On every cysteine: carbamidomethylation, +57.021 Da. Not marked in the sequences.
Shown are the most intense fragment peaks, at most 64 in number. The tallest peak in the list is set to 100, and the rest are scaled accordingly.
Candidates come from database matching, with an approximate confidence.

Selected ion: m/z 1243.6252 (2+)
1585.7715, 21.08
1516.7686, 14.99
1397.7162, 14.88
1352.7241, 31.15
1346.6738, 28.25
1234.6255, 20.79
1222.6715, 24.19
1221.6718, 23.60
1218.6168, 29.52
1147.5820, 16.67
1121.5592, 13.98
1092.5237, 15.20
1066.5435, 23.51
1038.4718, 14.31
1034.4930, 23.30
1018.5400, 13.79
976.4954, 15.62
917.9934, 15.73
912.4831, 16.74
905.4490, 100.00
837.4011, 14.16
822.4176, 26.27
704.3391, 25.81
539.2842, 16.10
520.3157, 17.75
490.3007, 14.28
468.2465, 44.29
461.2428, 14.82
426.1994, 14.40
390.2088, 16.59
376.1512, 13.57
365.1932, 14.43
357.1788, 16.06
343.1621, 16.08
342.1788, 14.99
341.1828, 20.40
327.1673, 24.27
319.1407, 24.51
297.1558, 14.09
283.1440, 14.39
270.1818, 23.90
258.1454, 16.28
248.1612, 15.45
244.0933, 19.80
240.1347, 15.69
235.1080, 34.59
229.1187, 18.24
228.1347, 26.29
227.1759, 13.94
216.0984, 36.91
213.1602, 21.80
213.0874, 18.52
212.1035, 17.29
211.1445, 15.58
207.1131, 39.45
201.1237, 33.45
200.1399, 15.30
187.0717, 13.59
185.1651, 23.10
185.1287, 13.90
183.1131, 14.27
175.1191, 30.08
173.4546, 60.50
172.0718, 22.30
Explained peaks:
183.11 b2-H2O
201.12 b2
240.13 b3-H2O
258.15 b3
341.18 b4-H2O
490.30 y4
822.42 y7
1121.56 y10
1397.72 y12
1585.77 y14
Candidate: ISGTVENSIGMYLDIASNMTNKK
Match confidence: 0.90
Calculated mass: 2485.2193 Da; Precursor error: +6.7 ppm; Protein match: Autotransporter beta-domain protein (HMPREF0397_1159, D5RD74); Protein's organism: Fusobacterium nucleatum

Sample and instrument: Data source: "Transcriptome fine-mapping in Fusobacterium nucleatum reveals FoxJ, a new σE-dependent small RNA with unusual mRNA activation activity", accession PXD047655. The specimen is from Fusobacterium nucleatum subsp. nucleatum ATCC 23726. Sample conditions: strain: ATCC 23726; material: cells; genome: NZ_CP028109.1. The peptides result from digestion with trypsin. The instrument in this experiment was Orbitrap Fusion; ions were fragmented by HCD.